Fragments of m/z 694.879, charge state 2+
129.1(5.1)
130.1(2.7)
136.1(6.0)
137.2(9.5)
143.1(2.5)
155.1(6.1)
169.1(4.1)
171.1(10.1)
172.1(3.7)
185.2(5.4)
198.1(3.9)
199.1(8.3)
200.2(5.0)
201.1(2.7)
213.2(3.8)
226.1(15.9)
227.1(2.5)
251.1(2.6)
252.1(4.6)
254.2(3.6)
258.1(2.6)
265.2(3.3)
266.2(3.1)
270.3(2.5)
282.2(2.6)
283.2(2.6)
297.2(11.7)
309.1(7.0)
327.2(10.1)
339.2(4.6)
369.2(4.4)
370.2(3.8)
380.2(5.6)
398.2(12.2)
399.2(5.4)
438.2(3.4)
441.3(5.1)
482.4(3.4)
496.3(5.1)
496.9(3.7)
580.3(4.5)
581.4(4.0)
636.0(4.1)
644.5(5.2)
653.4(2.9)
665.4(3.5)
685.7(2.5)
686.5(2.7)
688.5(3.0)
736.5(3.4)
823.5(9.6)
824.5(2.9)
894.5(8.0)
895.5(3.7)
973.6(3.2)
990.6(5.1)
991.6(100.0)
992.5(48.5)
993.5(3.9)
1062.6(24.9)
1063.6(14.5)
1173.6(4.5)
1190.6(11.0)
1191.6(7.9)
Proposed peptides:
1. TPQAPASANLVGPR(+10), 99%
Modified residues: a heavy SILAC label on R14 | Formula: C53[13C]6H99N15[15N]4O19 | Theoretical neutral mass: 1387.7447 Da | Explained intensity: 67% | Backbone bonds with an ion: 12 of 13 | Protein: Serine/arginine repetitive matrix protein 2 (SRRM2, Q9UQ35) | Position in protein: 2329-2342 | Organism: Homo sapiens | Order not fixed by the main ion series: N9-L10
Fragment annotation:
185.2  y1
282.2  y2
339.2  y3
438.2  y4
665.4  y6
736.5  y7
823.5  y8
894.5  y9
991.6  y10
496.3  y10^2
1062.6  y11
1190.6  y12
644.5  y13^2
199.1  b2
327.2  b3
398.2  b4
653.4  b7
265.2  y2-NH3
973.6  y10-H2O
1173.6  y12-NH3
309.1  b3-H2O
380.2  b4-H2O
171.1  a2
824.5  y8 iso1
895.5  y9 iso1
992.5  y10 iso1
1063.6  y11 iso1
1191.6  y12 iso1

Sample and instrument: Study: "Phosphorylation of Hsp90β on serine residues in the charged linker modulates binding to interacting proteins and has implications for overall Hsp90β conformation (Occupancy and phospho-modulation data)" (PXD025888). The biological material was derived from Homo sapiens. Human Hsp90β phosphorylation at two linker serines was measured in cultured cell lines by targeted mass spectrometry, and compared across stresses, drugs and cellular compartments. Wild type and a non-phosphorylatable double alanine mutant were also compared for interacting proteins. MS used: Orbitrap Fusion. Fragment masses are of low resolution, good to about 0.5 m/z.